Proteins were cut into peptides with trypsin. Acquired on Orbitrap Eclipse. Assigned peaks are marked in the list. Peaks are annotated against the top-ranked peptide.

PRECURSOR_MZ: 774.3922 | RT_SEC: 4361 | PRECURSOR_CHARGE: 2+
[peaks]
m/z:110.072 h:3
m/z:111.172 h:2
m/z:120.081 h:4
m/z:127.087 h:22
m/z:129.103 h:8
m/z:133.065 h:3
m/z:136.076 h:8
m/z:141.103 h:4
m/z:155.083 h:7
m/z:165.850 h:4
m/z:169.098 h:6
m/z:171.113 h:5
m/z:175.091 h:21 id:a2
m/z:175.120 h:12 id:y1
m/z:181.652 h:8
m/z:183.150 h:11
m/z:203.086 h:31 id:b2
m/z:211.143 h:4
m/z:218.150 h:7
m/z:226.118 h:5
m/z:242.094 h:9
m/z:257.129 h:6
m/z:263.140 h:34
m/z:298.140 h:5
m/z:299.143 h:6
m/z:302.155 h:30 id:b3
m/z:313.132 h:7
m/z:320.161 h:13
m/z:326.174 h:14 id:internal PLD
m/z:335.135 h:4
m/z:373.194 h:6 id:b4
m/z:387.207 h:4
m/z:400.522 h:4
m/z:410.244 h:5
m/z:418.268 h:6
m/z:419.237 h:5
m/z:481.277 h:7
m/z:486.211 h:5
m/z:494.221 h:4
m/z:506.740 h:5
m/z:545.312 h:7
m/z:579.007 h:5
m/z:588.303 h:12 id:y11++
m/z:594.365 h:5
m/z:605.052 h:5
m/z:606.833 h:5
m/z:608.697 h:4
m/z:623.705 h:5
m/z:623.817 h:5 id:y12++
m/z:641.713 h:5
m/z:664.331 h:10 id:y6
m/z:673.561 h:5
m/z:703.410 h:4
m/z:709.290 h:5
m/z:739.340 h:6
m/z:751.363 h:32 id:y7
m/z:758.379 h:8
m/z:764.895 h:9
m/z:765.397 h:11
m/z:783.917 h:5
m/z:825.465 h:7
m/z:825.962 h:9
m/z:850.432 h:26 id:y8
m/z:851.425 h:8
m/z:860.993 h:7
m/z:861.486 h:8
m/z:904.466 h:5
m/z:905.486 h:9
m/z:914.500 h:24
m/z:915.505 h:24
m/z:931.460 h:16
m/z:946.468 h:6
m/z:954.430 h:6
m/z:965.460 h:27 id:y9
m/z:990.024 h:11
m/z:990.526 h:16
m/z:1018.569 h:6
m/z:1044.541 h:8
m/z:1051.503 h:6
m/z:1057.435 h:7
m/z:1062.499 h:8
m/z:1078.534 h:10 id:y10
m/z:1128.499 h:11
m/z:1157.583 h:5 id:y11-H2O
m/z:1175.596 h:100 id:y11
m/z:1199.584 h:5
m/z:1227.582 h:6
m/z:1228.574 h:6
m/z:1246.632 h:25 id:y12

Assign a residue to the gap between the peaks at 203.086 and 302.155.
The residue matching the gap of 99.069 is valine (V), residue mass 99.068.

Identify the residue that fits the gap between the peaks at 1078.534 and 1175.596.
Spacing 97.062 -> proline (P), residue mass 97.053.

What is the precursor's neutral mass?
That works out to 1546.770 Da: (m/z − 1.00728) × 2.

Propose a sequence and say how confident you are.
* AMVAPLDVSSSESVR (confidence 0.99)

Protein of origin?
Probable oxidoreductase (Rv1050, O53398), residues 59 to 73.

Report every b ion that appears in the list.
b2, b3 and b4.

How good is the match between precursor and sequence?
Compared with the calculated m/z (774.3903), the error amounts to +2.4 ppm.

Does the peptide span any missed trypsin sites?
The peptide contains none.